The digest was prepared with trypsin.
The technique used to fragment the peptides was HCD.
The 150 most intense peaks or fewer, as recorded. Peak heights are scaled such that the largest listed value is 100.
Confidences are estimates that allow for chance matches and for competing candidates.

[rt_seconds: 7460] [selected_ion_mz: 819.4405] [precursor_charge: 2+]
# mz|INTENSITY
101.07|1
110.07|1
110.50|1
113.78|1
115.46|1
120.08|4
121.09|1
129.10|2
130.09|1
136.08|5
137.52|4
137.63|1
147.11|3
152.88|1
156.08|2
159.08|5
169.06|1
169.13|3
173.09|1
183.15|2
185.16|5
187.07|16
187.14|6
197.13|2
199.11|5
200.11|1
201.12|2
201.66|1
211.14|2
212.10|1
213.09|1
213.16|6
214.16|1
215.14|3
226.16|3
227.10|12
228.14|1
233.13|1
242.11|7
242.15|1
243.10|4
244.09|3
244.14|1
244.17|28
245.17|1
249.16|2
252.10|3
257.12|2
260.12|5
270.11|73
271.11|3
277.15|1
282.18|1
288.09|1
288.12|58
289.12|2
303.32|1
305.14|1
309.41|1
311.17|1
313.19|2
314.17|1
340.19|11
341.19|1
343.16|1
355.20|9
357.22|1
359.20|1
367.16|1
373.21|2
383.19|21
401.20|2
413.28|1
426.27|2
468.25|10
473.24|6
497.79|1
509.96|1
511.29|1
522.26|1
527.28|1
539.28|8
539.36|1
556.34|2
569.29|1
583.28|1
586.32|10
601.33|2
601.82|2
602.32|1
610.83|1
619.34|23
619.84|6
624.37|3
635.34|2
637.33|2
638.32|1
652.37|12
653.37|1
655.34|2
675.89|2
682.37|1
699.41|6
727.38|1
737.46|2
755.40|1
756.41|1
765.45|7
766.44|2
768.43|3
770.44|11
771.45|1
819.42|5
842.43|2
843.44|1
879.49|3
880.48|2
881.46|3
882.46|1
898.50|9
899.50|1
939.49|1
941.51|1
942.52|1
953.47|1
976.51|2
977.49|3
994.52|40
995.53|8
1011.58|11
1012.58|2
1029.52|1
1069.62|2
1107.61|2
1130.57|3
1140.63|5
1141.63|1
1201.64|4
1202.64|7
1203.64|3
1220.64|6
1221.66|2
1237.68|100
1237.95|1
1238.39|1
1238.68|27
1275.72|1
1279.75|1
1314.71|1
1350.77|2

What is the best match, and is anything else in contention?
DATIPELQALLNDPK, 99%

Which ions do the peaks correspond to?
y_11 1237.68, b_3-H2O 270.11, b_3 288.12, y_2 244.17, y_11 iso1 1238.68, y_11^2 619.34, b_4-H2O 383.19, b_2 187.07, internal-PELQAL 652.37, internal-PE 227.10, y_9 1011.58, y_7 770.44, internal-IPE 340.19, y_5 586.32, internal-PELQ 468.25, y_8 898.50, internal-PELQA 539.28, y_6 699.41, y_4 473.24, internal-TI-CO 187.14, y_11^2 iso1 619.84, y_11-NH3 1220.64, y_10 1140.63, a_3 260.12, internal-PE-CO 199.11, a_2 159.08, internal-TI 215.14, y_2-H2O 226.16, y_1 147.11, b_3-H2O iso1 271.11, internal-TI-H2O 197.13, y_1-H2O 129.10, internal-LQA 313.19, b_3 iso1 289.12, b_4 401.20, a_4 373.21, internal-LQAL 426.27, y_9 iso1 1012.58, internal-IP 211.14, internal-IP-CO 183.15, y_12 1350.77, y_12^2 675.89, y_10 iso1 1141.63, y_7 iso1 771.45, internal-AT 173.09, b_2-H2O 169.06, internal-PELQAL iso1 653.37, y_11-NH3^2 610.83, y_3 359.20, b_9 939.49, internal-DP 213.09, y_2 iso1 245.17, internal-QA 200.11, internal-LND 343.16, y_1-NH3 130.09, internal-LN 228.14, Imm-Q 101.07

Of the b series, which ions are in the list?
b2, b3, b4 and b9.

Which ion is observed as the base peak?
The identity of the m/z 1237.68 peak is y_11: the last 11 residues (PELQALLNDPK), charge 1+.

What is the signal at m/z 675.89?
The ion observed at m/z 675.89 is y_12^2. It represents the last 12 residues (IPELQALLNDPK), charge 2+.